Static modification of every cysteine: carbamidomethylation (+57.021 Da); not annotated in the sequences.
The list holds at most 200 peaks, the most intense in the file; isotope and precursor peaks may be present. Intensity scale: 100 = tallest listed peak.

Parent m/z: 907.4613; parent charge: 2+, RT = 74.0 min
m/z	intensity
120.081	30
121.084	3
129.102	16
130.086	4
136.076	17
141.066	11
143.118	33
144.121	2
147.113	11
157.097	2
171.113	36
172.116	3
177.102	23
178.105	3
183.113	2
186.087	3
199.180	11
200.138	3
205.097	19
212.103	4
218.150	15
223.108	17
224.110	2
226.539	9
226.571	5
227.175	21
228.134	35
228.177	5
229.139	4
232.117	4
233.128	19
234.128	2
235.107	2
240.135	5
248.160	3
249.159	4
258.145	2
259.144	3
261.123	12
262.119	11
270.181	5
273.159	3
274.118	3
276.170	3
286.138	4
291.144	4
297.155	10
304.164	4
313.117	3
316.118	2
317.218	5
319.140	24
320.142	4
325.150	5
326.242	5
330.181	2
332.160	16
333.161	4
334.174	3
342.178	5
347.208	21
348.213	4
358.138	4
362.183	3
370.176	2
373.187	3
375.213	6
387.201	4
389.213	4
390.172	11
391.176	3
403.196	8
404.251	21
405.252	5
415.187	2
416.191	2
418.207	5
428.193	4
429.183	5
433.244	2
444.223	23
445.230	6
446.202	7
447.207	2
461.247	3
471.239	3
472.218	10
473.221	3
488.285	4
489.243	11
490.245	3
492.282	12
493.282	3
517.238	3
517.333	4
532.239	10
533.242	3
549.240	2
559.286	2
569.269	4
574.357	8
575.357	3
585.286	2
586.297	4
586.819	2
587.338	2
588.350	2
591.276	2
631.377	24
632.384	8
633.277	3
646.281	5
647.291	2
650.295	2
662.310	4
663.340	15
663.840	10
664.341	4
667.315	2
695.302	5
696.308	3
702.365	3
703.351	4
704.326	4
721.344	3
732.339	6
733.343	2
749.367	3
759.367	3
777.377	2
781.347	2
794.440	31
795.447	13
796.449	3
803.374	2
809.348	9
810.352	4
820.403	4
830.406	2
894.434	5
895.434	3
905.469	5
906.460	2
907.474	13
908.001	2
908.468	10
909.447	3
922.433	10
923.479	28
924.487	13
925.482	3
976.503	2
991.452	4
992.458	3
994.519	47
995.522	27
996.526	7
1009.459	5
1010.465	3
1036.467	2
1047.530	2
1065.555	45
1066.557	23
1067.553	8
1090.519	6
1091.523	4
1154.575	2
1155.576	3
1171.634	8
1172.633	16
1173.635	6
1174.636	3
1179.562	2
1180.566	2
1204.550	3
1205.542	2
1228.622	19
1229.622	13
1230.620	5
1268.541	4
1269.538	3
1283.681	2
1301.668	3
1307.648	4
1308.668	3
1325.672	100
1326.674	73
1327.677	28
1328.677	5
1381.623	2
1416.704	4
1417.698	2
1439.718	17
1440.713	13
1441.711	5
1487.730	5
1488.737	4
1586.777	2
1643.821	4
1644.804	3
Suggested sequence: AVGFNPYAAEYGGISVAK (99%)
Elemental formula: C84H124N20O25; Error: +1.9 ppm; Order not fixed by the main ion series: A1-V2
Annotated peaks:
147.11,y1
218.15,y2
317.22,y3
404.25,y4
517.33,y5
574.36,y6
631.38,y7
794.44,y8
923.48,y9
994.52,y10
1065.56,y11
1228.62,y12
1325.67,y13
663.34,y13^2+
1439.72,y14
1586.78,y15
171.11,b2
228.13,b3
489.24,b5
586.30,b6
749.37,b7
820.40,b8
129.10,y1-H2O
130.09,y1-NH3
905.47,y9-H2O
976.50,y10-H2O
471.24,b5-H2O
472.22,b5-NH3
569.27,b6-NH3
732.34,b7-NH3
803.37,b8-NH3
143.12,a2
200.14,a3
461.25,a5
177.10,internal GF-CO
205.10,internal GF
212.10,internal NP
233.13,internal PY-CO
235.11,internal YA
240.14,internal GIS-H2O
258.15,internal GIS
261.12,internal PY
262.12,internal FN
304.16,internal VGF
319.14,internal GFN
332.16,internal PYA
403.20,internal PYAA
416.19,internal GFNP
418.21,internal VGFN
446.20,internal NPYA
532.24,internal PYAAE
695.30,internal PYAAEY
120.08,imm F
136.08,imm Y
121.08,imm F isotope
144.12,a2 isotope
172.12,b2 isotope
178.11,internal GF-CO isotope
229.14,b3 isotope
320.14,internal GFN isotope
333.16,internal PYA isotope
405.25,y4 isotope
447.21,internal NPYA isotope
473.22,b5-NH3 isotope
490.25,b5 isotope
533.24,internal PYAAE isotope
575.36,y6 isotope
632.38,y7 isotope
663.84,y13^2+ isotope
664.34,y13^2+ 2nd isotope
696.31,internal PYAAEY isotope
733.34,b7-NH3 isotope
795.45,y8 isotope
796.45,y8 2nd isotope
924.49,y9 isotope
925.48,y9 2nd isotope
995.52,y10 isotope
996.53,y10 2nd isotope
1066.56,y11 isotope
1067.55,y11 2nd isotope
1229.62,y12 isotope
1230.62,y12 2nd isotope
1326.67,y13 isotope
1327.68,y13 2nd isotope
1328.68,y13 3rd isotope
1440.71,y14 isotope
1441.71,y14 2nd isotope
Likely interfering peptide: VGIYIDDEGNM(ox)VPFTK, charge 2, m/z 907.44; its peaks: b2 157.10, y2 248.16, b3 270.18, b4 433.24, y4 492.28, y8 909.45, y11 1268.54, y12 1381.62

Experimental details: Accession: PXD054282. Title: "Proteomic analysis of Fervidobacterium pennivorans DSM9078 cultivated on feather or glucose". The specimen is from Fervidobacterium pennivorans DSM 9078. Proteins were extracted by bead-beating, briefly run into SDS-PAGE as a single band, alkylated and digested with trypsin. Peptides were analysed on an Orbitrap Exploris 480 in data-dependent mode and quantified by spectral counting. Digestion of the proteins employed trypsin. Recorded on Orbitrap Exploris 480.